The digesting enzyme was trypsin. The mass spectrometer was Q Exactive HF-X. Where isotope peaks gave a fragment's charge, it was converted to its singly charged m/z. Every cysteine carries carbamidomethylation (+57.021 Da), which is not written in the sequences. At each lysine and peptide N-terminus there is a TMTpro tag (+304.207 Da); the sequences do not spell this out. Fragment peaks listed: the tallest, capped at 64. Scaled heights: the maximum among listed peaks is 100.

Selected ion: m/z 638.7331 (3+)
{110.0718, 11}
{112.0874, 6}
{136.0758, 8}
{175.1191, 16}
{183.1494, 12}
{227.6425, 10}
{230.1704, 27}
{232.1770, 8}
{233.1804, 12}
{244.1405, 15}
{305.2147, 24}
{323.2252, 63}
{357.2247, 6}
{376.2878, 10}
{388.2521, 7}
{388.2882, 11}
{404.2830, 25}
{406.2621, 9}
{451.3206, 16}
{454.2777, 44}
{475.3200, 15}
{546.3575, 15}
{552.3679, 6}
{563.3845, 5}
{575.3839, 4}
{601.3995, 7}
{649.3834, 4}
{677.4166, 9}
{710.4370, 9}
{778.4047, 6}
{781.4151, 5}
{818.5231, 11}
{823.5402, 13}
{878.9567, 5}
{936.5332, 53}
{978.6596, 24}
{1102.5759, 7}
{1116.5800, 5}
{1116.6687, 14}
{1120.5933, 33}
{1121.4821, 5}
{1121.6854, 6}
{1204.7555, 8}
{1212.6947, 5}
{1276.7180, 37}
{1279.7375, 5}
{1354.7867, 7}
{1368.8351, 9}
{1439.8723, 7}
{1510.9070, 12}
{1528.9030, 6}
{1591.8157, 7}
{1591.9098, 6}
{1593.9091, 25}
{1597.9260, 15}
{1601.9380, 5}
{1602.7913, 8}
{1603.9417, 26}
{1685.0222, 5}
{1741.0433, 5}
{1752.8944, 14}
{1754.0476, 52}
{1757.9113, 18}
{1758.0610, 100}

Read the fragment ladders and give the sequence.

Converting the precursor at m/z 638.7331 (3+) to neutral mass gives 1913.177 Da.

y series (read from the C-terminus; start 19.018, water plus a proton):
y1 451.3206: +432.3028 = K(+304.21)
y2 552.3679: +101.0473 = T
y4 710.4370: +158.0691 = maybe A + S, or G + T; order not shown
y6 936.5332: +226.0962 = maybe E + P; order not shown
y7 1368.8351: +432.3019 = K(+304.21)
y8 1439.8723: +71.0372 = A
y9 1510.9070: +71.0347 = A
From the final y ion to the whole peptide (MH+): 403.28 = V with the terminal +304.21

b ions in order from the N-terminus, measured from a proton (1.007):
b1 404.2830: +403.2757 = V with the terminal +304.21
b2 475.3200: +71.0370 = A
b3 546.3575: +71.0375 = A
b4 978.6596: +432.3021 = K(+304.21)
b6 1204.7555: +226.0959 = maybe E + P; order not shown

These steps get as far as VAAK{226.0959}{158.0691}TK, leaving the gaps open.

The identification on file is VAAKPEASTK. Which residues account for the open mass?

PE accounts for the 226.0959 gap (calc. 226.095).
AS accounts for the 158.0691 gap (calc. 158.069).
Total: 1913.177 Da calculated, 1913.177 Da from the precursor.

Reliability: almost certain, 99%
Identified fragments: y6 = 936.53, b1 = 404.28, whole tag = 305.21, b4 = 978.66, y1 = 451.32, b2 = 475.32, b3 = 546.36, y9 = 1510.91, a1 = 376.29, y7 = 1368.84, y4 = 710.44, b6 = 1204.76, int. AKP = 601.40, y8 = 1439.87, y2 = 552.37, int. AAK = 575.38